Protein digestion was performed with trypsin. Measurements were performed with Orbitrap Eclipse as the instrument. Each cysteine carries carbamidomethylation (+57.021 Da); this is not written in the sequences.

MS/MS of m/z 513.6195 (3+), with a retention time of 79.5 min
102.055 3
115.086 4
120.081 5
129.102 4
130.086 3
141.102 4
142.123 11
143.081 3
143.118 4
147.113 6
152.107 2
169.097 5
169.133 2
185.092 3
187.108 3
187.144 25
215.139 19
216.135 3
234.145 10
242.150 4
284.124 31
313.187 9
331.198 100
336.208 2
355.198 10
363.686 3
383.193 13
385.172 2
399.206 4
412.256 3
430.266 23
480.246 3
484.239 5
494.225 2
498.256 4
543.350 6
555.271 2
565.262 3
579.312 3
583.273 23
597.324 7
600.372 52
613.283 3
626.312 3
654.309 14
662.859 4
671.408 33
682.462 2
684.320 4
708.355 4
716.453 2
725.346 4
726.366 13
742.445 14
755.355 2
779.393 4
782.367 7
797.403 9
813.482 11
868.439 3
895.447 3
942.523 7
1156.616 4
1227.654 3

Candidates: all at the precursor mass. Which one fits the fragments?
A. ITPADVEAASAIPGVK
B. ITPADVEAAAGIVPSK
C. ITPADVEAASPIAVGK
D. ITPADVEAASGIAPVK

Candidate B, ITPADVEAAAGIVPSK.

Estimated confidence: confident, 99%
Fragment matches: 102.055 E immonium, 115.086 internal AA-CO, 129.102 y1-H2O, 130.086 y1-NH3, 141.102 internal PA-CO, 143.081 internal AA, 147.113 y1, 169.097 internal PA, 185.092 internal PS, 187.144 a2, 215.139 b2, 216.135 y2-H2O, 234.145 y2, 242.150 internal AGI, 284.124 internal PAD, 313.187 y3-H2O, 331.198 y3, 336.208 y7²⁺, 383.193 internal PADV, 385.172 internal TPAD, 412.256 y4-H2O, 430.266 y4, 480.246 b5-H2O, 498.256 b5, 543.350 y5, 579.312 b6-H2O, 583.273 internal PADVEA, 597.324 b6, 600.372 y6, 662.859 y14²⁺, 671.408 y7, 708.355 b7-H2O, 726.366 b7, 742.445 y8, 779.393 b8-H2O, 797.403 b8, 813.482 y9, 868.439 b9, 942.523 y10, 1156.616 y12, 1227.654 y13